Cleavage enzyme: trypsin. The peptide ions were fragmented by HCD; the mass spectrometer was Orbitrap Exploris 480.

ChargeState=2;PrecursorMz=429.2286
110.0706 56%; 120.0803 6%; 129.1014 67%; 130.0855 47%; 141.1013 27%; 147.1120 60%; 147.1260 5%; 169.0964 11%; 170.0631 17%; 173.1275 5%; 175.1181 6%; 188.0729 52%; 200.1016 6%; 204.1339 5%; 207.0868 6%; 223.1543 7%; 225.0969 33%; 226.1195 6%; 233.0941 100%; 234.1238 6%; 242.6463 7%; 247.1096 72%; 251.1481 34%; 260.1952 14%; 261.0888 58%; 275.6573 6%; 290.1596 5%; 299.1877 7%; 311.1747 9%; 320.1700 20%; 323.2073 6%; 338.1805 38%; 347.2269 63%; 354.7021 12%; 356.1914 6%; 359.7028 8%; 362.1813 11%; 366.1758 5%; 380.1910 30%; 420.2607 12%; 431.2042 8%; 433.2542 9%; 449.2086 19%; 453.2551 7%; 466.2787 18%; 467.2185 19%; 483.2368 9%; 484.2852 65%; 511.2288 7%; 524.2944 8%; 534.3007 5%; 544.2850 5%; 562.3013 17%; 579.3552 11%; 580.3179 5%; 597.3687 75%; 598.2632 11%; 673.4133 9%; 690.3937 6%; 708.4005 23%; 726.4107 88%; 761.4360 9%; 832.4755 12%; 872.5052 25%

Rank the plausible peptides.
MELHSLK 99%

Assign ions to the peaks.
147.1120 (y1), 260.1952 (y2), 347.2269 (y3), 484.2852 (y4), 242.6463 (y4^2), 597.3687 (y5), 299.1877 (y5^2), 726.4107 (y6), 261.0888 (b2), 511.2288 (b4), 598.2632 (b5), 129.1014 (y1-H2O), 130.0855 (y1-NH3), 466.2787 (y4-H2O), 579.3552 (y5-H2O), 708.4005 (y6-H2O), 354.7021 (y6-H2O^2), 233.0941 (a2), 483.2368 (a4), 207.0868 (int(HS-H2O)), 223.1543 (int(LH-CO)), 225.0969 (int(HS)), 251.1481 (int(LH)), 320.1700 (int(LHS-H2O)), 338.1805 (int(LHS)), 362.1813 (int(ELH-H2O)), 380.1910 (int(ELH)), 467.2185 (int(ELHS)), 110.0706 (Imm-H)

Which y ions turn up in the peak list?
y1, y2, y3, y4, y5 and y6.

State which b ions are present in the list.
b2, b4 and b5.

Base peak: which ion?
m/z 233.0941: a2, the first 2 residues (ME), charge 1+, minus CO.

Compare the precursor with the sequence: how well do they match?
Theory gives m/z 429.2311; the error is then -5.9 ppm.